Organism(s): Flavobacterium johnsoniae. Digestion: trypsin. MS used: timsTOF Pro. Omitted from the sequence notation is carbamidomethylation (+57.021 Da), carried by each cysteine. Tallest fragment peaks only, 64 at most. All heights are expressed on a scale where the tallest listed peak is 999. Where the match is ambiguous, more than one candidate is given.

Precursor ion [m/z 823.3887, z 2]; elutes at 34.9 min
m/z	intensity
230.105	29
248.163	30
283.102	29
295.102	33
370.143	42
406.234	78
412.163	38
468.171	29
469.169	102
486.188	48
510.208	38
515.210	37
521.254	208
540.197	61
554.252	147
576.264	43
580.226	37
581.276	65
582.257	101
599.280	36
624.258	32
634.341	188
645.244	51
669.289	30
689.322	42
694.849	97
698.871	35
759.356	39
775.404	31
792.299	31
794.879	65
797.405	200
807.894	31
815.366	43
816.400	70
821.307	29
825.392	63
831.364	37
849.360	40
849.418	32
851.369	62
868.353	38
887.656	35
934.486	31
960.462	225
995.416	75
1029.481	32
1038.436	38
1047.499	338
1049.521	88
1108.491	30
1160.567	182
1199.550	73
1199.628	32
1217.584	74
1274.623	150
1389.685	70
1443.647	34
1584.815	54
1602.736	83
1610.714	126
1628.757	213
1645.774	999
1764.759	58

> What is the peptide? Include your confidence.
- GAENGGLSYYLDGTTK (0.99)

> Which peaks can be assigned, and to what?
mz,ion
248.163,y2
406.234,y4
469.169,b6-NH3
486.188,b6
521.254,y5
581.276,b7-H2O
582.257,b7-NH3
599.280,b7
634.341,y6
669.289,b8-NH3
694.849,y13++
759.356,y14++
794.879,y15++
797.405,y7
831.364,b9-H2O
849.360,b9
960.462,y8
995.416,b10-NH3
1029.481,y9-H2O
1047.499,y9
1108.491,b11-NH3
1160.567,y10
1217.584,y11
1274.623,y12
1645.774,parent